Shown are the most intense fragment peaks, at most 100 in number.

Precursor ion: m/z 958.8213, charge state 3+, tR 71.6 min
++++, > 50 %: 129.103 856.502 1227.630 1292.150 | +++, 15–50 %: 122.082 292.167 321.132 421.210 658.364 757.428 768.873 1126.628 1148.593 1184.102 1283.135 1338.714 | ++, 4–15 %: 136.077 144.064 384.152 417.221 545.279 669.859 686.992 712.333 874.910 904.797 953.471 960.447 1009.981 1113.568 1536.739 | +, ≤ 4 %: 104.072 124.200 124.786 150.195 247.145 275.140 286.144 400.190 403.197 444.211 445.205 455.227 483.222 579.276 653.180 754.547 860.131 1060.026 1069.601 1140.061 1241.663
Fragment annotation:
- y3 +NQR, 417.221
- y4 +Q, 545.279
- y5 +I, 658.364
- y6 +V, 757.428
- y7 +V, 856.502
- y9 +NV, 1069.601
- y10 +G, 1126.628
- y11 +D, 1241.663
- y12 +P, 1338.714
- y12 2+, 669.859
- y20 2+, 1148.593
- y21 2+ +A, 1184.102
- y22 2+ +S, 1227.630
- y23 2+ +E, 1292.150
- b2 +YK, 292.167
- b3 +E, 421.210
- b5 +SA, 579.276
- b12 2+, 712.333
- b13 +L, 1536.739
- b13 2+, 768.873
- b15 2+ +PD, 874.910
- b17 2+ +GN, 960.447
- b18 2+ +V, 1009.981
- y3-NH3, 400.190
- y23-H2O 2+, 1283.135
- b2-NH3, 275.140
- b3-H2O, 403.197
- int. PDGN, 384.152
- int. PDGNV, 483.222
- imm. Y, 136.077
Putative peptide: YKESAANNRPYELPDGNVVVIQNQR (confidence 99%)
Chemical formula: C124H196N38O41
Monoisotopic mass: 2873.4420 Da
Neutral mass: 2873.442 Da

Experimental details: The biological source of the sample is Paramecium tetraurelia. The sample: material: whole-cell extract; time: beginning of sexual cycle (meiosis); medium: WGP medium, then starved; extract: anti-FLAG immunoprecipitate. The digest was prepared with trypsin. MS/MS acquired on Q Exactive.